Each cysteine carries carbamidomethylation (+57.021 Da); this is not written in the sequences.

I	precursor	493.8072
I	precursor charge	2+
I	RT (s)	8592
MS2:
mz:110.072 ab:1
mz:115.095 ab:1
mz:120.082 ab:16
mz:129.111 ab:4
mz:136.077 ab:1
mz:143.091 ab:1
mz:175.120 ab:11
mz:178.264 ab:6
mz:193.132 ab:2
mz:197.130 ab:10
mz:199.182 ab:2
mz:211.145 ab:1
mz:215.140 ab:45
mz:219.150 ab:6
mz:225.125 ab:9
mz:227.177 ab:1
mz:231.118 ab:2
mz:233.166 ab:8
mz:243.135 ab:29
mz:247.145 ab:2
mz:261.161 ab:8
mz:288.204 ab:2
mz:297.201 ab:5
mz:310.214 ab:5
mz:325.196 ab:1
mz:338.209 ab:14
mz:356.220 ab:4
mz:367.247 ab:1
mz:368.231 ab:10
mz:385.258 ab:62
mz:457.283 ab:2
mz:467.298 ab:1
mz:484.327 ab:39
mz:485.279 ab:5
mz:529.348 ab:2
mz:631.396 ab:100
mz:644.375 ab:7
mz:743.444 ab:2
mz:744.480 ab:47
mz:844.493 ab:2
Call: ELIFVPLR
How sure: 99%
Lower-ranked matches: n/a
Formula: C48H79N11O11
Explained intensity: 92%
Backbone bonds with an ion: 6 of 7
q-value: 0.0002
Protein match: Small ribosomal subunit protein uS5 (rpsE, Q2K9J9)
Measured neutral mass: 985.600 Da
Order not shown by the fragments: E1-L2
Annotated peaks: 175.120 y1; 288.204 y2; 385.258 y3; 484.327 y4; 631.396 y5; 744.480 y6; 243.135 b2; 356.220 b3; 367.247 y3-H2O; 368.231 y3-NH3; 467.298 y4-NH3; 225.125 b2-H2O; 338.209 b3-H2O; 485.279 b4-H2O; 215.140 a2; 197.130 internal-VP; 199.182 internal-LI-CO; 211.145 internal-PL; 219.150 internal-FV-CO; 227.177 internal-LI; 233.166 internal-IF-CO; 247.145 internal-FV; 261.161 internal-IF; 310.214 internal-VPL; 457.283 internal-IFVP; 120.082 imm. F

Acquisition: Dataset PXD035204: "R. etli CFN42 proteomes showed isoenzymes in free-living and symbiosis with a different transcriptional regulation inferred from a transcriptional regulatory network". Organism of origin: Rhizobium etli CFN 42. Sample details: strain: CFN42; material: bacteroids from root nodules; setting: symbiosis with Phaseolus vulgaris; time: 18 days post-inoculation. The protease used was trypsin. Instrument: LTQ, HCD.